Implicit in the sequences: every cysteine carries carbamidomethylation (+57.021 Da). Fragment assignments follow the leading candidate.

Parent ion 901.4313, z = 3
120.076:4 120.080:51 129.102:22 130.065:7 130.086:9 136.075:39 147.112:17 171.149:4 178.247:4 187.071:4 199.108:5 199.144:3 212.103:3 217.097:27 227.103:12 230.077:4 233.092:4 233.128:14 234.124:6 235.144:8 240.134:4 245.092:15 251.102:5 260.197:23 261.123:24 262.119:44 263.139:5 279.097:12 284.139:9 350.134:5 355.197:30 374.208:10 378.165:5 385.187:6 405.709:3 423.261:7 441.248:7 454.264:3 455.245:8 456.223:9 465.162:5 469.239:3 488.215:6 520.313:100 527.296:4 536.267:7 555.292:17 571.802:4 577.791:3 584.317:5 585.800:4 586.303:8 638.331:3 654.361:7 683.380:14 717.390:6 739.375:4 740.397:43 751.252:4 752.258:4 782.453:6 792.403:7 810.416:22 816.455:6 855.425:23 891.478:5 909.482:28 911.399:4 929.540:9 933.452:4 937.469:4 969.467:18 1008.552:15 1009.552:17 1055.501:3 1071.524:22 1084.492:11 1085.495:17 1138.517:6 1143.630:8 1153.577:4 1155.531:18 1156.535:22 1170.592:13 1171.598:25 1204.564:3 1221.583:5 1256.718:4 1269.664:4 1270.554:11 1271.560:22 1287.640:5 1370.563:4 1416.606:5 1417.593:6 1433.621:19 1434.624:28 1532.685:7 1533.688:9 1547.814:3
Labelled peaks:
m/z 147.112: y1+
m/z 260.197: y2+
m/z 423.261: y3+
m/z 520.313: y4+
m/z 683.380: y5+
m/z 740.397: y6+
m/z 855.425: y7+
m/z 969.467: y8+
m/z 1084.492: y9+
m/z 1155.531: y10+
m/z 1270.554: y11+
m/z 1433.621: y12+
m/z 1532.685: y13+
m/z 262.119: b2+
m/z 488.215: b4+
m/z 1071.524: b9+
m/z 536.267: b9++
m/z 1170.592: b10+
m/z 585.800: b10++
m/z 1269.664: b11+
m/z 129.102: y1-H2O+
m/z 130.086: y1-NH3+
m/z 1416.606: y12-NH3+
m/z 245.092: b2-NH3+
m/z 1153.577: b10-NH3+
m/z 234.124: a2+
m/z 171.149: internal-VV-CO
m/z 187.071: internal-DA
m/z 199.108: internal-PE-CO
m/z 199.144: internal-VV
m/z 212.103: internal-NP
m/z 227.103: internal-PE
m/z 230.077: internal-DN
m/z 233.128: internal-YP-CO
m/z 235.144: internal-VY-CO
m/z 251.102: internal-YD-CO
m/z 261.123: internal-YP
m/z 263.139: internal-VY
m/z 279.097: internal-YD
m/z 284.139: internal-PW
m/z 350.134: internal-YDA
m/z 355.197: internal-PEK
m/z 374.208: internal-PYL
m/z 378.165: internal-VYD
m/z 385.187: internal-PWT
m/z 456.223: internal-PWTA
m/z 465.162: internal-YDAD
m/z 469.239: internal-NPEK
m/z 555.292: internal-PWTAV
m/z 638.331: internal-PEKPW
m/z 654.361: internal-PWTAVV
m/z 739.375: internal-PEKPWT
m/z 120.080: immonium F
m/z 136.075: immonium Y
m/z 1156.535: y10+ 13C
m/z 1434.624: y12+ 13C
m/z 1533.688: y13+ 13C
Putative peptide: FNPEKPWTAVVYDADNN(+0.98)GYPYLK (99%)
Modified residues: deamidation on N17
Intensity explained: 71%
Bonds covered: 16 of 22
Observed mass: 2701.272 Da
Order taken from the database: F1-N2, P3-E4, K5-A9

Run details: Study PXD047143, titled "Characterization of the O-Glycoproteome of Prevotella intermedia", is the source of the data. Source species: Prevotella intermedia ATCC 25611 = DSM 20706. Experimental condition: strain: ATCC 25611. Enzyme used for proteolysis: trypsin. The fragmentation method was HCD, and the measurements were made on Orbitrap Fusion Lumos.